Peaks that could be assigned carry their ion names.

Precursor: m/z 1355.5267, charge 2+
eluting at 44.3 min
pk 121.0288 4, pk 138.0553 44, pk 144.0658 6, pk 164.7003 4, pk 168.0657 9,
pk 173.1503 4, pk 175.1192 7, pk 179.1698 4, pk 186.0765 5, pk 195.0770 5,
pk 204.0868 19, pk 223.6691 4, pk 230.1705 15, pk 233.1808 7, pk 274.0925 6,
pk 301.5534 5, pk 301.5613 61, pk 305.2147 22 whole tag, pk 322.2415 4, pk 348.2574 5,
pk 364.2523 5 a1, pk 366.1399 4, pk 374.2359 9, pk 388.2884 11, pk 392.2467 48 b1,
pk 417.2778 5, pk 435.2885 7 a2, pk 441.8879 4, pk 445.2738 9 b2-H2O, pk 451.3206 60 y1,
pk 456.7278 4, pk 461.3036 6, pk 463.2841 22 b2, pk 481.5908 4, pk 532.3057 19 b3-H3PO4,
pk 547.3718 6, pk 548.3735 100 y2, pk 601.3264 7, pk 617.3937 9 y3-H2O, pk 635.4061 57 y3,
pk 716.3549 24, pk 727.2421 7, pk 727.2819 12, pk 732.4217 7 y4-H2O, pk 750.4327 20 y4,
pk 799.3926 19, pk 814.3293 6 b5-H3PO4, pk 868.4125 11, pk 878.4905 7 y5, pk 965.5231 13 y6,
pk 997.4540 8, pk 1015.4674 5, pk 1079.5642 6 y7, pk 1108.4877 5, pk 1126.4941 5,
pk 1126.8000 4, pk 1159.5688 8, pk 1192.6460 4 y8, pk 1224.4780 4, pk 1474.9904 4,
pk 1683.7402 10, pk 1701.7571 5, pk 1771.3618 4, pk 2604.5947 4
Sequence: (tmtpro)-SAS(ph)S(ph)DT(ph)S(ph)EELNSQDSPK(tmtpro)
ID confidence: 0.98
Matched intensity: 51% | Bonds covered: 10 of 16 | Protein match: Na(+)/H(+) exchange regulatory cofactor NHE-RF1 (Nherf1, P70441) | Position in protein: 283-299 | Species: Mus musculus | Residues the ladder does not order: S3-E9

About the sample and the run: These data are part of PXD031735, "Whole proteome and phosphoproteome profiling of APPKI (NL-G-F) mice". Organism: Mus musculus. Sample details: material: brain. Proteins were subjected to digestion with trypsin. Fragment spectra were generated by HCD and measured on Q Exactive HF.